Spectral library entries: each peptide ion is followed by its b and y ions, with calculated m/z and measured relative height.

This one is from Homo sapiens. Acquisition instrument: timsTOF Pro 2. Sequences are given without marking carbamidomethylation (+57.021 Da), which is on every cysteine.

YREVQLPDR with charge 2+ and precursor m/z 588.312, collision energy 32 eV
387.199	27	y3
449.214	46	b3
500.283	60	y4
548.283	88	b4
628.341	50	y5
676.341	48	b5
727.410	31	y6
789.425	41	b6
856.452	74	y7
1001.505	100	b8
1012.553	35	y8

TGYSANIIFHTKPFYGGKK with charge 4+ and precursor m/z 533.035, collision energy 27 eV
552.314	88	y5
581.822	98	y10 2+
594.252	38	b6
655.356	74	y11 2+
711.898	67	y12 2+
768.440	34	y13 2+
796.435	64	y7
825.462	100	y14 2+
860.980	45	y15 2+
924.530	34	y8
1162.637	55	y10

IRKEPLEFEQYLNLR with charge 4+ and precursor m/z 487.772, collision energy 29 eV
270.192	100	b2
288.203	47	y2
402.246	61	y3
515.330	100	y4
527.330	22	b4
635.843	47	b10 2+
678.393	43	y5
737.467	86	b6

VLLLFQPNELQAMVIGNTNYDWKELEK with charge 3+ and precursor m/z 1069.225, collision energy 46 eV
326.244	69	b3
439.328	32	b4
586.396	89	b5
714.455	32	b6
748.854	68	y12 2+
955.969	93	y16 2+
1054.593	30	b9
1198.084	74	y20 2+
1246.610	100	y21 2+
1295.736	49	b11
1310.639	30	y22 2+
1384.173	28	y23 2+
1439.680	65	y11
1440.715	14	y24 2+
1496.702	19	y12
1497.813	31	b13
1609.786	30	y13

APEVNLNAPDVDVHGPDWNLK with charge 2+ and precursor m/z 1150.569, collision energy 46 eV
397.208	18	b4
560.319	45	y4
624.335	32	b6
738.378	18	b7
809.415	45	b8
829.420	81	y7
966.479	100	y8
1065.548	56	y9
1180.575	82	y10
1491.723	18	y13

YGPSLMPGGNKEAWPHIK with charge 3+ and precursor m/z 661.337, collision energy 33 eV
260.197	14	y2
318.145	31	b3
397.256	35	y3
494.309	30	y4
590.317	25	y10 2+
618.828	16	y11 2+
649.301	15	b6
667.354	100	y12 2+
680.388	28	y5
732.874	25	y13 2+
746.354	33	b7
751.425	29	y6
789.417	19	y14 2+
832.932	39	y15 2+
880.468	27	y7
881.459	17	y16 2+
909.970	7	y17 2+
974.440	11	b10
1333.701	6	y12

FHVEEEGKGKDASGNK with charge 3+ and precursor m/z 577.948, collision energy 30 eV
261.156	5	y2
285.135	100	b2
318.177	22	y3
360.188	7	y7 2+
384.203	34	b3
386.169	32	b6 2+
388.698	27	y8 2+
405.209	61	y4
452.746	15	y9 2+
476.246	58	y5
478.727	14	b8 2+
481.257	41	y10 2+
507.238	11	b9 2+
513.246	50	b4
545.778	18	y11 2+
571.285	5	b10 2+
591.273	52	y6
610.299	32	y12 2+
628.799	7	b11 2+
642.288	17	b5
664.318	21	b12 2+
674.821	71	y13 2+
707.833	7	b13 2+
719.368	19	y7
724.355	71	y14 2+
736.344	35	b14 2+
771.331	17	b6
776.390	49	y8
792.884	21	y15 2+
793.366	12	b15 2+
828.352	12	b7
904.485	22	y9
956.447	10	b8
961.506	14	y10
1013.469	11	b9
1090.549	19	y11
1141.564	3	b10
1219.591	9	y12
1348.634	8	y13

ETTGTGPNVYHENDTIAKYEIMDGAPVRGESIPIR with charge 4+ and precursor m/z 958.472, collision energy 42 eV
490.214	15	b5
626.362	100	y12 2+
683.875	38	y13 2+
749.396	37	y14 2+
758.321	61	b14 2+
805.938	95	y15 2+
808.845	67	b15 2+
857.400	76	b9
870.459	39	y16 2+
951.991	28	y17 2+
1046.484	70	b19 2+
1051.557	89	y19 2+
1111.006	32	b20 2+
1167.548	15	b21 2+
1623.754	15	b30 2+

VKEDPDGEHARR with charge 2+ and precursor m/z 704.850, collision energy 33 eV
472.240	96	b4
539.316	29	y4
684.320	88	b6
725.380	27	y6
840.407	100	y7
1234.581	78	b11

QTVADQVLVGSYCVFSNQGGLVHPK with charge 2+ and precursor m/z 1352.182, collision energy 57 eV
381.224	52	y3
515.246	24	b5
643.305	44	b6
650.398	46	y6
707.420	22	y7
855.457	41	b8
954.525	100	b9
1011.547	48	b10
1036.553	28	y10
1098.579	46	b11
1183.622	20	y11
1692.816	48	y15